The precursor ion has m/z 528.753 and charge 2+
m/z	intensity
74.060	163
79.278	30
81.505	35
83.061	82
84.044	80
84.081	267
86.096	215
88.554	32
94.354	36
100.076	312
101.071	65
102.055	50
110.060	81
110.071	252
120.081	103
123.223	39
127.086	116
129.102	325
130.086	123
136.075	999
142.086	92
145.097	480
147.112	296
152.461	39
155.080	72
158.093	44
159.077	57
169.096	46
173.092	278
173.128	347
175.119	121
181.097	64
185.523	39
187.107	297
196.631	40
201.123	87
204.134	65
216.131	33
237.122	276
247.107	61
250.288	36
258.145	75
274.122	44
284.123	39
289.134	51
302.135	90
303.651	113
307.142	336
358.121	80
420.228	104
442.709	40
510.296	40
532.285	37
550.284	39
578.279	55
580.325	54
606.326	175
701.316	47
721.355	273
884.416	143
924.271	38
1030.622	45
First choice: ATYDK(cm)LC(cam)K [75%]
Precursor neutral mass: 1055.491 Da
Fragment annotation: 74.060 Imm-T; 84.081 Imm-K-NH3; 86.096 Imm-L/I; 129.102 y_1-H2O; 130.086 y_1-NH3; 136.075 Imm-Y; 145.097 a_2; 147.112 y_1; 155.080 b_2-H2O; 173.092 b_2; 274.122 internal LC(cam); 289.134 y_2-H2O; 302.135 internal DK(cm); 307.142 y_2; 420.228 y_3; 442.709 y_6++; 578.279 internal YDK(cm)L; 606.326 y_4; 721.355 y_5; 884.416 y_6

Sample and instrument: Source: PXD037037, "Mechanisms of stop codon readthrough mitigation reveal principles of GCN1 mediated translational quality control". The study's record names Caenorhabditis elegans and Homo sapiens. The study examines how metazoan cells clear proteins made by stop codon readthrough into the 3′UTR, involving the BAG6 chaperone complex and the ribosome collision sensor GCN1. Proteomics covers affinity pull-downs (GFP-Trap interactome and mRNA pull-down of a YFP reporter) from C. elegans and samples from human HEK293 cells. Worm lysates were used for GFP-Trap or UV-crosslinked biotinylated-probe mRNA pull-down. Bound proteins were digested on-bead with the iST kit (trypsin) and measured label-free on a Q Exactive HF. Proteins were proteolysed with trypsin. Note that the data were acquired on Q Exactive HF with HCD fragmentation.